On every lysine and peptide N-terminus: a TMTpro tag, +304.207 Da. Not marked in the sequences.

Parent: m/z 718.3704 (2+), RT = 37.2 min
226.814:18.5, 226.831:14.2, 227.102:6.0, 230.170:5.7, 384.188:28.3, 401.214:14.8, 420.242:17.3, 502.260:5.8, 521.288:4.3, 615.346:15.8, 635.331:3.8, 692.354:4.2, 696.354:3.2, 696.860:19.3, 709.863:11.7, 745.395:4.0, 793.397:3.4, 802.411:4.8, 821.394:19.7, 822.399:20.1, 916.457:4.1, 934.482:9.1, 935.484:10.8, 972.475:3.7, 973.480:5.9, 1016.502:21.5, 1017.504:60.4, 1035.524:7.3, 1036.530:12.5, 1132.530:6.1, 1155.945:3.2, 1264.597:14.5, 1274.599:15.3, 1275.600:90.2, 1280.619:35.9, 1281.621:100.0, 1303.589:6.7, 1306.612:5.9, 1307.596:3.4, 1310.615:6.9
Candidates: {"DTNGELTPER": 0.99}
Cleavages seen: 7 of 9 | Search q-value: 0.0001 | Protein: Uncharacterized protein (Bd0868, Q6MPI5) | Protein positions: 180-189 | Organism: Bdellovibrio bacteriovorus | Precursor neutral mass: 1434.726 Da | Stretches of unproven order: P8-R10
Assignments: 401.214 -> y3; 502.260 -> y4; 615.346 -> y5; 1016.502 -> y9; 420.242 -> b1; 521.288 -> b2; 635.331 -> b3; 692.354 -> b4; 821.394 -> b5; 934.482 -> b6; 1035.524 -> b7; 384.188 -> y3-NH3; 793.397 -> a5; 709.863 -> precursor-NH3 2+; 822.399 -> b5 iso1; 935.484 -> b6 iso1

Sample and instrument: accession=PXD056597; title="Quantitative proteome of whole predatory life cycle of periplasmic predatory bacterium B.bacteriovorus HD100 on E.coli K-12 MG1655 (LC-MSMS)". Sample species: Bdellovibrio bacteriovorus HD100. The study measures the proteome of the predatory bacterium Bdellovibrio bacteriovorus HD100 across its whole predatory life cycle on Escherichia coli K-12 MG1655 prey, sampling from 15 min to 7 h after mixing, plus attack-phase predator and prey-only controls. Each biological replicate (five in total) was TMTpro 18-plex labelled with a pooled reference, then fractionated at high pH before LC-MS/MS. Experimental condition: strain: HD100 and K-12 MG1655; material: cell pellet; genotype: wild type; medium: Ca/HEPES buffer. Protease: trypsin. Data acquired on Orbitrap Fusion Lumos.